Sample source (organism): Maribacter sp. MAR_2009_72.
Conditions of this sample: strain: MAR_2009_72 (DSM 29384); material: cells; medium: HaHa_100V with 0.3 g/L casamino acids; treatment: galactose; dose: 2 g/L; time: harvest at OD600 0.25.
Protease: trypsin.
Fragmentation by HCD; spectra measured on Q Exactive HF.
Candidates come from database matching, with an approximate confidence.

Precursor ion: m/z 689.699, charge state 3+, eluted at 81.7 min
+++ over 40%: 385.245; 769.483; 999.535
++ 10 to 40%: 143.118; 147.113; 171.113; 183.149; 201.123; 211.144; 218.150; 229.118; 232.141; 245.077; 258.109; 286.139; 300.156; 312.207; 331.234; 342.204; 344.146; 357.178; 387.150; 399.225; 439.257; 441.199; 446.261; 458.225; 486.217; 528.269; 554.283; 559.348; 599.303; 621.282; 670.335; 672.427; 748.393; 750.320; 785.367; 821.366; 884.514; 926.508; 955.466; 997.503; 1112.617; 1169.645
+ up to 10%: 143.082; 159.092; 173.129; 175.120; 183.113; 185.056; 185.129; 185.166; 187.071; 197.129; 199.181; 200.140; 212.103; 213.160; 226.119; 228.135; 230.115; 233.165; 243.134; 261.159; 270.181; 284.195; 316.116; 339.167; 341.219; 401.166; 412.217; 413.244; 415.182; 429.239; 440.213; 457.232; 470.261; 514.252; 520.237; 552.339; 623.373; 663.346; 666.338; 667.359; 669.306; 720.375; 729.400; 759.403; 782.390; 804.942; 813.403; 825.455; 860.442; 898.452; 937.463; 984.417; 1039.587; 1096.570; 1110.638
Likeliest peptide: AADEVLADLGIDDPILDIAK
Probability correct: 99%
Elemental formula: C91H151N21O33 | Bonds covered: 18 of 19 | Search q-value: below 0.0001 | Neutral mass: 2066.075 Da
Peak identities:
m/z 769.483: y7
m/z 999.535: y9
m/z 385.245: y7^2+
m/z 559.348: y5
m/z 1169.645: y11
m/z 344.146: internal DEV
m/z 446.261: y4
m/z 143.118: internal LG-28
m/z 439.257: internal DPIL
m/z 884.514: y8
m/z 785.367: b8
m/z 486.217: b5
m/z 201.123: y2-17
m/z 183.149: internal PI-28
m/z 245.077: internal DE
m/z 229.118: internal EV
m/z 300.156: internal LAD
m/z 286.139: internal DLG
m/z 599.303: b6
m/z 387.150: b4
m/z 258.109: b3
m/z 211.144: internal PI
m/z 955.466: b10
m/z 171.113: internal LG
m/z 672.427: y6
m/z 441.199: internal IDDP
m/z 147.113: y1
m/z 331.234: y3
m/z 218.150: y2
m/z 458.225: a5
m/z 670.335: b7
m/z 399.225: internal VLAD
m/z 1112.617: y10
m/z 357.178: internal ADLG
m/z 342.204: internal EVL
m/z 415.182: internal ADEV
m/z 143.082: b2
m/z 200.140: y2-18
m/z 185.129: internal LA
m/z 457.232: internal DEVL
m/z 284.195: internal VLA
m/z 185.166: internal VL-28
m/z 213.160: internal VL
m/z 623.373: internal PILDIA
m/z 552.339: internal PILDI
m/z 898.452: b9
m/z 401.166: internal GIDD
m/z 230.115: a3
m/z 316.116: internal ADE
m/z 937.463: b10-18
m/z 429.239: y4-17
m/z 187.071: internal AD